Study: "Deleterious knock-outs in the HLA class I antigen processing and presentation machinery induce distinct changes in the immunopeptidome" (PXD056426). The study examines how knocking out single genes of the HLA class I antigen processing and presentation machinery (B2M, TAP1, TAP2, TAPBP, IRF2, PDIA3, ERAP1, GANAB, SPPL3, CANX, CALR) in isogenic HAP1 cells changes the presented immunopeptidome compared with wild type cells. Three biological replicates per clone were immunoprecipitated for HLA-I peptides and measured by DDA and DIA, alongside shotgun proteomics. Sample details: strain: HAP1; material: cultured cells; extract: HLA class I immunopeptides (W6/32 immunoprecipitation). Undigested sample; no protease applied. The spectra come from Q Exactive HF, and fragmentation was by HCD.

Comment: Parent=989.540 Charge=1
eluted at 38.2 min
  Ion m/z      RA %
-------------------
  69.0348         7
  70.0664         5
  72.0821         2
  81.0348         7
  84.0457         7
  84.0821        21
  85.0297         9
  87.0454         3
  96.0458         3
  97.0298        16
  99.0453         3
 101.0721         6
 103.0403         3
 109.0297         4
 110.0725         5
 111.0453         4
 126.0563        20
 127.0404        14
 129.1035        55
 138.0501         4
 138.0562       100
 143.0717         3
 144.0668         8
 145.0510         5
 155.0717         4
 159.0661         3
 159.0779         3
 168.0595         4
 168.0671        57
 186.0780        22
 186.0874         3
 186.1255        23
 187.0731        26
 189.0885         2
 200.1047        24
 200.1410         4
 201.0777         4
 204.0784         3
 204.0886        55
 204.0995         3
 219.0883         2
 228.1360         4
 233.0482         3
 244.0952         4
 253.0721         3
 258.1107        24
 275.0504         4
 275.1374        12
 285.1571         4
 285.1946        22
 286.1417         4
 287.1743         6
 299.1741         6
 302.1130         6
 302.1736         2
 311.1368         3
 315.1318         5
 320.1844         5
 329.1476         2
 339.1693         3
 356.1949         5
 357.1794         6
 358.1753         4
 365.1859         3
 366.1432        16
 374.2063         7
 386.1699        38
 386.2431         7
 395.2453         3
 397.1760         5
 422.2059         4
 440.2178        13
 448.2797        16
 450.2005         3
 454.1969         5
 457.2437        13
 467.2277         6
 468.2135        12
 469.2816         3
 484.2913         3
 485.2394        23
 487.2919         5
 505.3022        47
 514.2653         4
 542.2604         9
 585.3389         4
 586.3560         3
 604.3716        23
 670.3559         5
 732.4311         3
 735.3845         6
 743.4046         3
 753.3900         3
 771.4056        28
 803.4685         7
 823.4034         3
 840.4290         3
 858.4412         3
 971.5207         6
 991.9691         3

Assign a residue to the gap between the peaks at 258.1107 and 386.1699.
Here the gap is 128.0592, a match for glutamine (Q) with its residue mass of 128.0586.

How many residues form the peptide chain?
10 residues long.

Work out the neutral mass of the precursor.
Neutral mass: 988.533 Da; formula: (m/z − 1.00728) × 1.

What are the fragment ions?
320.1844 y3 | 448.2797 y4 | 505.3022 y5 | 604.3716 y6 | 732.4311 y7 | 803.4685 y8 | 187.0731 b2 | 258.1107 b3 | 386.1699 b4 | 485.2394 b5 | 542.2604 b6 | 670.3559 b7 | 771.4056 b8 | 858.4412 b9 | 302.1736 y3-H2O | 487.2919 y5-H2O | 586.3560 y6-H2O | 467.2277 b5-H2O | 468.2135 b5-NH3 | 753.3900 b8-H2O | 840.4290 b9-H2O | 159.0779 a2 | 358.1753 a4 | 457.2437 a5 | 514.2653 a6 | 743.4046 a8 | 971.5207 precursor-H2O | 285.1571 int(QVG) | 285.1946 int(VGK) | 287.1743 int(GKT) | 299.1741 int(AQV) | 311.1368 int(EAQ-H2O) | 329.1476 int(EAQ) | 356.1949 int(AQVG) | 374.2063 int(GKTS) | 386.2431 int(VGKT) | 72.0821 immonium V | 84.0457 immonium E-H2O | 84.0821 immonium K-NH3 | 101.0721 immonium Q

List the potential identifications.
GEAQVGKTSL (almost certain)

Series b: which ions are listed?
b2, b3, b4, b5, b6, b7, b8 and b9.

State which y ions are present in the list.
y3, y4, y5, y6, y7 and y8.